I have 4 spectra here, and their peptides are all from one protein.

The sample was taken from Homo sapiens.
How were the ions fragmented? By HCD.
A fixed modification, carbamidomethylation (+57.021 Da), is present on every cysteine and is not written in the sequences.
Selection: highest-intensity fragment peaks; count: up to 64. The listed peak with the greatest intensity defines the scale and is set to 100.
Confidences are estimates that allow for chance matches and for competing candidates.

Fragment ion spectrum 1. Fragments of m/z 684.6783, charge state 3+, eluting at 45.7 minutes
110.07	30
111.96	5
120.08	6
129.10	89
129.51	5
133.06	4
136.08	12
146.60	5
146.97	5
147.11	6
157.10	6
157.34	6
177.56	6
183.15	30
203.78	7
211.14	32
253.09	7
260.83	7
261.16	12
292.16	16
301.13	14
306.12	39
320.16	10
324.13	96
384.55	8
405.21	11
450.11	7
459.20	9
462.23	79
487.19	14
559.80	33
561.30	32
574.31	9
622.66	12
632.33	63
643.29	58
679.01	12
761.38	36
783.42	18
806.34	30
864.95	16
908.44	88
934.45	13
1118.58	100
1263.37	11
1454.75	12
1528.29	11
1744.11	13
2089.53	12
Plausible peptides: {"ADHYGVYKPLFEAVGGSGGK": "very strong, 99%"}
Marked peaks:
* 147.11 = y1
* 261.16 = y3
* 405.21 = y5
* 462.23 = y6
* 561.30 = y7
* 632.33 = y8
* 761.38 = y9
* 908.44 = y10
* 1118.58 = y12
* 559.80 = y12++
* 783.42 = y16++
* 864.95 = y17++
* 324.13 = b3
* 487.19 = b4
* 643.29 = b6
* 806.34 = b7
* 934.45 = b8
* 129.10 = y1-H2O
* 306.12 = b3-H2O
* 459.20 = a4
* 679.01 = precursor-NH3+++
* 183.15 = internal-PL-CO
* 211.14 = internal-PL
* 253.09 = internal-DH
* 292.16 = internal-YK
* 301.13 = internal-HY
* 320.16 = internal-YGV
* 110.07 = H immonium
* 120.08 = F immonium
* 136.08 = Y immonium

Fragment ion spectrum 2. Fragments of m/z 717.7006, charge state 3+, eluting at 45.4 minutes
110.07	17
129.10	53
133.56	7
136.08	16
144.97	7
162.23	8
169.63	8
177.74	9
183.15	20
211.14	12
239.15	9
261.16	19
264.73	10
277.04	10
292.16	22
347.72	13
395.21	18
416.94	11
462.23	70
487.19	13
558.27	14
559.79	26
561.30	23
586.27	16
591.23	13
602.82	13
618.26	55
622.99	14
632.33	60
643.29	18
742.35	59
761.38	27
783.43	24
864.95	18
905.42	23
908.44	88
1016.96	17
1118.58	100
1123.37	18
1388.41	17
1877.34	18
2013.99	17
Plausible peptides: {"VADHYGVYKPLFEAVGGSGGK": "very strong, 99%"}
Marked peaks:
* 261.16 = y3
* 462.23 = y6
* 561.30 = y7
* 632.33 = y8
* 761.38 = y9
* 908.44 = y10
* 1118.58 = y12
* 559.79 = y12++
* 783.43 = y16++
* 864.95 = y17++
* 586.27 = b5
* 643.29 = b6
* 742.35 = b7
* 905.42 = b8
* 129.10 = y1-H2O
* 558.27 = a5
* 183.15 = internal-PL-CO
* 211.14 = internal-PL
* 292.16 = internal-YK
* 487.19 = internal-ADHY
* 110.07 = H immonium
* 136.08 = Y immonium

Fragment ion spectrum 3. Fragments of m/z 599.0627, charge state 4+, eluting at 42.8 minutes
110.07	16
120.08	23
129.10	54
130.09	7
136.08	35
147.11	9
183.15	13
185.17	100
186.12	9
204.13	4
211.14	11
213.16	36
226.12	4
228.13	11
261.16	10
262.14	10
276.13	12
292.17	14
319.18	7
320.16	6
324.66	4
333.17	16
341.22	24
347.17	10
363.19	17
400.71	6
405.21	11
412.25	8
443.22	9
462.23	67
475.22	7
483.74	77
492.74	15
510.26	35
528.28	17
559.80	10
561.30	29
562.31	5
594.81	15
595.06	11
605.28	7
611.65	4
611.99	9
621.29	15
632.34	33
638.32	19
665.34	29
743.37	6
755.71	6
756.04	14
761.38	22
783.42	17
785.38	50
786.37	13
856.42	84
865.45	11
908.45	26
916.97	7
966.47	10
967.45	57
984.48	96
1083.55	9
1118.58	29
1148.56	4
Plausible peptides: {"KNVADHYGVYKPLFEAVGGSGGK": "very strong, 99%"}
Marked peaks:
* 147.11 = y1
* 204.13 = y2
* 261.16 = y3
* 405.21 = y5
* 462.23 = y6
* 561.30 = y7
* 632.34 = y8
* 761.38 = y9
* 908.45 = y10
* 1118.58 = y12
* 559.80 = y12++
* 783.42 = y16++
* 755.71 = y22+++
* 528.28 = b5
* 665.34 = b6
* 333.17 = b6++
* 443.22 = b8++
* 984.48 = b9
* 492.74 = b9++
* 916.97 = b16++
* 611.65 = b16+++
* 129.10 = y1-H2O
* 130.09 = y1-NH3
* 186.12 = y2-H2O
* 743.37 = y9-H2O
* 226.12 = b2-NH3
* 324.66 = b6-NH3++
* 966.47 = b9-H2O
* 967.45 = b9-NH3
* 483.74 = b9-H2O++
* 594.81 = precursor-NH3++++
* 183.15 = internal-PL-CO
* 211.14 = internal-PL
* 228.13 = internal-AVG
* 292.17 = internal-YK
* 320.16 = internal-YGV
* 110.07 = H immonium
* 120.08 = F immonium
* 136.08 = Y immonium
* 595.06 = precursor-NH3++++ iso1
* 756.04 = y22+++ iso1

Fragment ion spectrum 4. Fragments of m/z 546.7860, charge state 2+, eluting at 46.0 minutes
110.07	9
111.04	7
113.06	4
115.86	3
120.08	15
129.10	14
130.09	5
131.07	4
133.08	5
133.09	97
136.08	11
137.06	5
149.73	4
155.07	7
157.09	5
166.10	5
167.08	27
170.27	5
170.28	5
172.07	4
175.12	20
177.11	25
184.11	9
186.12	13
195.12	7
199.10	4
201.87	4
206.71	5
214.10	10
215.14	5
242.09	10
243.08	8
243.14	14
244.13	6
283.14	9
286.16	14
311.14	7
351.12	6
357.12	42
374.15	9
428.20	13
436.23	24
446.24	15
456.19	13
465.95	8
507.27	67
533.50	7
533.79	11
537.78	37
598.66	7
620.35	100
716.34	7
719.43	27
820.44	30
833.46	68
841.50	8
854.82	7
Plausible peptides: {"QMNVLAFNR": "very strong, 99%"}
Marked peaks:
* 175.12 = y1
* 436.23 = y3
* 507.27 = y4
* 620.35 = y5
* 719.43 = y6
* 833.46 = y7
* 374.15 = b3
* 242.09 = b2-H2O
* 243.08 = b2-NH3
* 357.12 = b3-NH3
* 456.19 = b4-NH3
* 537.78 = precursor-H2O++
* 446.24 = internal-LAFN
* 120.08 = F immonium

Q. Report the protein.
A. V-type proton ATPase subunit d 2 (ATP6V0D2, Q8N8Y2).

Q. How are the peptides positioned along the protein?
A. KNVADHYGVYKPLFEAVGGSGGK (265-287), VADHYGVYKPLFEAVGGSGGK (267-287), ADHYGVYKPLFEAVGGSGGK (268-287), QMNVLAFNR (299-307).

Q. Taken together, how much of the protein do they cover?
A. 32 out of 350 residues (9%).